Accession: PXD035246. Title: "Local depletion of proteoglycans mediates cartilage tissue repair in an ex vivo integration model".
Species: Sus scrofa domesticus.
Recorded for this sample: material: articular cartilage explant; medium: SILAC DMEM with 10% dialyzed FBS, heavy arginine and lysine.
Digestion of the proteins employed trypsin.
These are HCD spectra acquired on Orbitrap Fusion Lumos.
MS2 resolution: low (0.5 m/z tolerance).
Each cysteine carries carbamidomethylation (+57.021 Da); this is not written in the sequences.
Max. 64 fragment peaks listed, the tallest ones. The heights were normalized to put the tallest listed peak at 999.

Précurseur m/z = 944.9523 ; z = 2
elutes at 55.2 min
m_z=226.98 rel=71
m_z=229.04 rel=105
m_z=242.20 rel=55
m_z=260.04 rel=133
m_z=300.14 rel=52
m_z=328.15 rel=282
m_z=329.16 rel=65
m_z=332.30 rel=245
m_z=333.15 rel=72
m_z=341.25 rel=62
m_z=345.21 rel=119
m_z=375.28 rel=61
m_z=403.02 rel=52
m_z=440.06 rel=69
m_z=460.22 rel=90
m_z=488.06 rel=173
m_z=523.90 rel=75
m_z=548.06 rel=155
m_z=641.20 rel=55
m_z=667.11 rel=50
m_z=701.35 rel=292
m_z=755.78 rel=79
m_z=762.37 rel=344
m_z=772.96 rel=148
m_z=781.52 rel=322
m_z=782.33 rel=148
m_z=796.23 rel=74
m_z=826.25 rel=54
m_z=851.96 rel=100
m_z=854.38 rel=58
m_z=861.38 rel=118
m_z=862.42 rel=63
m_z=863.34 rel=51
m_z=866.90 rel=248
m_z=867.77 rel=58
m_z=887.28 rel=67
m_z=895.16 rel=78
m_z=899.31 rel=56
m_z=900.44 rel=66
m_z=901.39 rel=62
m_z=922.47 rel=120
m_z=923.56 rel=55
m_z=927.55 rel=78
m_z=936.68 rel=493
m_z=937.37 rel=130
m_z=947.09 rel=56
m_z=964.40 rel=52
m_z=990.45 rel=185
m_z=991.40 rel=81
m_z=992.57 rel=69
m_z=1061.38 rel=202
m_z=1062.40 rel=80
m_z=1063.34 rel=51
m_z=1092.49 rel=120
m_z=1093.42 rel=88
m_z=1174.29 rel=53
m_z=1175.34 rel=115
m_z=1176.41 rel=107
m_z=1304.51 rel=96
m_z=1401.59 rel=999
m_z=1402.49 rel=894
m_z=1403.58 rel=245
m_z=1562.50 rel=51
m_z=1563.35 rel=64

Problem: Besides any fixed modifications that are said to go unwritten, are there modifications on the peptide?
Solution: Yes. Present: a heavy SILAC label on R16.

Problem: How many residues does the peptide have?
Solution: 16 residues.

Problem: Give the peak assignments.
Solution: 332.30 (y2); 548.06 (y4); 762.37 (y6); 861.38 (y7); 990.45 (y8); 1061.38 (y9); 1175.34 (y10); 1304.51 (y11); 1401.59 (y12); 701.35 (y12++); 781.52 (y13++); 229.04 (b2); 328.15 (b3); 488.06 (b4); 899.31 (b8); 300.14 (a3); 460.22 (a4); 936.68 (prec-NH3++); 862.42 (y7 isotope); 991.40 (y8 isotope); 1062.40 (y9 isotope); 1176.41 (y10 isotope); 1402.49 (y12 isotope)

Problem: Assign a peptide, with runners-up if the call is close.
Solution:
* IDVCPENAEVTLTDFR(+10) [0.99]

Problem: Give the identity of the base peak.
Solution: The ion y12 accounts for m/z 1401.59: the last 12 residues (PENAEVTLTDFR), charge 1+.

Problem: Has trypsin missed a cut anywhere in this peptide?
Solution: None were missed.

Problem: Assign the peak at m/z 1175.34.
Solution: That peak, m/z 1175.34, is y10: the last 10 residues (NAEVTLTDFR), charge 1+.